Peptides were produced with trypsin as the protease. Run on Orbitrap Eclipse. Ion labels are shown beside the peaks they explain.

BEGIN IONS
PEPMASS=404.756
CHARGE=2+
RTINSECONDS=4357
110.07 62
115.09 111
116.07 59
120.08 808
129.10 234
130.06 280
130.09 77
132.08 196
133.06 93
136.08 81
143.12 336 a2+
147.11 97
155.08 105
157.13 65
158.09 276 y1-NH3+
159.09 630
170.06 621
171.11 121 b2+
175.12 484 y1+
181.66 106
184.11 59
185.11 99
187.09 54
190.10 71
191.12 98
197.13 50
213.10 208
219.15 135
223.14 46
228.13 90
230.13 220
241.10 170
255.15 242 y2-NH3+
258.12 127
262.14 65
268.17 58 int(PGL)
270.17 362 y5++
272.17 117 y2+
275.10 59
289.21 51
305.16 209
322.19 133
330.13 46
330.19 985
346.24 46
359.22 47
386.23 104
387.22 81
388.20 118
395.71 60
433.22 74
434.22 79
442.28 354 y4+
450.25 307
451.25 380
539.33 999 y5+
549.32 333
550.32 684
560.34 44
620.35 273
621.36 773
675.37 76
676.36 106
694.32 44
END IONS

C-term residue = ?
It is arginine (R).

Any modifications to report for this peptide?
No, nothing to report.

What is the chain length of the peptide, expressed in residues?
It has 8 residues.

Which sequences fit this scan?
GLVPGLPR
Probability: 99%

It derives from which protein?
Metal-dependent hydrolase (Rv2777c, O33319), residues 311 to 318.

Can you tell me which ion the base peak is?
The identity of the m/z 539.33 peak is y5+: the last 5 residues (PGLPR), charge 1+.

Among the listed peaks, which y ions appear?
y1, y2, y4 and y5.

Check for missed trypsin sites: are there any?
Zero.